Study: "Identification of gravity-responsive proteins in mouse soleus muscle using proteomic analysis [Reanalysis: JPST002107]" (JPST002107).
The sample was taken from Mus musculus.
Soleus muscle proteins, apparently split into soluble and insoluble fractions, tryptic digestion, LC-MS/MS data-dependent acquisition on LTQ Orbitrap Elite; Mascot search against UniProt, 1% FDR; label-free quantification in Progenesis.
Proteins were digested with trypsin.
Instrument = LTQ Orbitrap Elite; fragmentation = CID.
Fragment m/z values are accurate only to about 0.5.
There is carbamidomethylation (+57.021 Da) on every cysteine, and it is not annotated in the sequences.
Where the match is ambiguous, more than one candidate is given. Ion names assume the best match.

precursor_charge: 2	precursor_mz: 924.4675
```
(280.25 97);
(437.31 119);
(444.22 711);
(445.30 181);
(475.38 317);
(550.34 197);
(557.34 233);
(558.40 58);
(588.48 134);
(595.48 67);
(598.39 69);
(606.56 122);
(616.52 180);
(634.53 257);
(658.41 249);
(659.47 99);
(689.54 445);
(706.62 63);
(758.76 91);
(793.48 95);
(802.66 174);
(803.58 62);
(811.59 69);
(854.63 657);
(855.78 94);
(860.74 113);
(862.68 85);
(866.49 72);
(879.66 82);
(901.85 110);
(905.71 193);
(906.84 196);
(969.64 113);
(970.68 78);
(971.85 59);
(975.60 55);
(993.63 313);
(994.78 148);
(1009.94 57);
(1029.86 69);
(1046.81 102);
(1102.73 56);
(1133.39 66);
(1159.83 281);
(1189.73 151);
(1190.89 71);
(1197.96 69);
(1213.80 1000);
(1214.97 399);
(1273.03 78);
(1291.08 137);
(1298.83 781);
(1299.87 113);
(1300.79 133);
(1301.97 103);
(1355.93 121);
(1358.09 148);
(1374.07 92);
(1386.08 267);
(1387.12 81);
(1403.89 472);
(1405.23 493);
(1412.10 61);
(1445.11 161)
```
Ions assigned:
444.22,y4
445.30,y4 isotope
557.34,y5
558.40,y5 isotope
598.39,y11-H2O++
606.56,a7
616.52,b7-H2O
634.53,b7
658.41,y6
659.47,y6 isotope
758.76,y15++
854.63,y8
855.78,y8 isotope
969.64,y9
970.68,y9 isotope
975.60,b10-H2O
993.63,b10
994.78,b10 isotope
1189.73,b12
1190.89,b12 isotope
1213.80,y11
1214.97,y11 isotope
1300.79,y12
1301.97,y12 isotope
1403.89,b14
Best candidate: AIFASGSPFDPVTLPDGR at M+1
Confidence: tentative
Alternatives: n/a